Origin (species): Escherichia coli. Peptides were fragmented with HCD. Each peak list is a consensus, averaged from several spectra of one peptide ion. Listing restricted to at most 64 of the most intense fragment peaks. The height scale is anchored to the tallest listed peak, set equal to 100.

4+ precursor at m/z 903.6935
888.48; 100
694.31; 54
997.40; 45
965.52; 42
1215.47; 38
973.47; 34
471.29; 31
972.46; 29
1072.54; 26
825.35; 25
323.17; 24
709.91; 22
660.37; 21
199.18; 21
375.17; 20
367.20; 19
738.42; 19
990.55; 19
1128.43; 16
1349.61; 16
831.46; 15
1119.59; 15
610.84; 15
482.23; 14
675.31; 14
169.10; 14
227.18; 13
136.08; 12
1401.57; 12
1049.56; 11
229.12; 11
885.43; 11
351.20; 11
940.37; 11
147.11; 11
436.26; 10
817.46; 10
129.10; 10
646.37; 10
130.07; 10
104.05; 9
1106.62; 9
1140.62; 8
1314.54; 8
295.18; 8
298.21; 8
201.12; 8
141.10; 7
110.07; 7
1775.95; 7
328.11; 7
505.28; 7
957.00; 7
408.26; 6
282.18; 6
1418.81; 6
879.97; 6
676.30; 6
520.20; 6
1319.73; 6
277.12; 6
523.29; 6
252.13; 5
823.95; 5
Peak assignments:
- y1 +K, 147.11
- y3 +GY, 367.20
- y4 +D, 482.23
- y6 +PD, 694.31
- y7 +M, 825.35
- y8 +D, 940.37
- y9 +G, 997.40
- y10 +M, 1128.43
- y11 +S, 1215.47
- y12 +V, 1314.54
- y13 +S, 1401.57
- b2 +II, 227.18
- b3 +A, 298.21
- b10, 1106.62
- b11(2+) +N, 610.84
- b12 +V, 1319.73
- b12(2+), 660.37
- b13 +V, 1418.81
- b13(2+), 709.91
- b14(2+) +G, 738.42
- b15(2+) +W, 831.46
- b16 +N, 1775.95
- b16(2+), 888.48
- b18(2+) +PG, 965.52
- b20(2+) +PA, 1049.56
- y1-H2O, 129.10
- y6-H2O, 676.30
- b16-NH3(2+), 879.97
- b18-NH3(2+), 957.00
- b22-H2O(2+), 1140.62
- a2, 199.18
- internal PA-CO, 141.10
- internal PA, 169.10
- internal LS, 201.12
- internal PGP, 252.13
- internal PAL, 282.18
- internal PGPA, 323.17
- internal PDD, 328.11
- internal VSMG, 375.17
- internal PGPAL, 436.26
- internal PGPALS, 523.29
- imm. M, 104.05
- imm. H, 110.07
- imm. Y, 136.08
Leading candidate: IIAVGHQHHLNVVGWNPGPALSVSMGDMPDDGYK
Conf.: 0.99
Calculated monoisotopic mass: 3610.7449 Da
Intensity explained: 72%